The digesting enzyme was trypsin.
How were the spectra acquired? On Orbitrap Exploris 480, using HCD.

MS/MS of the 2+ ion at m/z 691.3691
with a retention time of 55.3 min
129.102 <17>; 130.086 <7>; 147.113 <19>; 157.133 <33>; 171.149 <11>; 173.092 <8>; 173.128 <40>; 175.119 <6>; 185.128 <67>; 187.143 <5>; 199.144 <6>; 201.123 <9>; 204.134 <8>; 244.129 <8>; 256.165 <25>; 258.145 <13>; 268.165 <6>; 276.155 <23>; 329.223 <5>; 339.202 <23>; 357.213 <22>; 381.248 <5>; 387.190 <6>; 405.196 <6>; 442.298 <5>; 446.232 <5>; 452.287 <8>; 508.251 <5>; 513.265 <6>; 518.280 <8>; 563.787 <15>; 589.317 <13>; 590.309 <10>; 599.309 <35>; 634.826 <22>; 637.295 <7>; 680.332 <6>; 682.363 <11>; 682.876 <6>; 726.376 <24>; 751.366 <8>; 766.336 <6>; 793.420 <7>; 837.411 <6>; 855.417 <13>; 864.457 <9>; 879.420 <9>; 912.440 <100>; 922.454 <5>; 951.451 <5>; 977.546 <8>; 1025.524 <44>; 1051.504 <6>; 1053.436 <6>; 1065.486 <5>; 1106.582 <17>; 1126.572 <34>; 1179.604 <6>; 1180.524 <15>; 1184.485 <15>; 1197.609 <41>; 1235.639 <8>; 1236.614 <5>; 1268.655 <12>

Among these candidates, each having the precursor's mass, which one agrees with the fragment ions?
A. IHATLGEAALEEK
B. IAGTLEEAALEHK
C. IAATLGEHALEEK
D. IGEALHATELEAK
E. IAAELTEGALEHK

IAATLGEHALEEK, listed as C. The b and y ions that match come to 12 for A, 7 for B, 23 for C, 8 for D and 10 for E.

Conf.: 0.99
Marked peaks: 129.102 y1-H2O | 130.086 y1-NH3 | 147.113 y1 | 157.133 a2 | 173.092 internal AT | 185.128 b2 | 244.129 internal AAT | 256.165 b3 | 258.145 y2-H2O | 276.155 y2 | 339.202 b4-H2O | 357.213 b4 | 387.190 y3-H2O | 405.196 y3 | 452.287 b5-H2O | 513.265 y9 2+ | 518.280 y4 | 563.787 y10 2+ | 589.317 y5 | 590.309 y11-H2O 2+ | 599.309 y11 2+ | 634.826 y12 2+ | 682.363 parent-H2O 2+ | 726.376 y6 | 793.420 b8 | 837.411 y7-H2O | 855.417 y7 | 864.457 b9 | 912.440 y8 | 977.546 b10 | 1025.524 y9 | 1106.582 b11 | 1126.572 y10 | 1179.604 y11-H2O | 1197.609 y11 | 1268.655 y12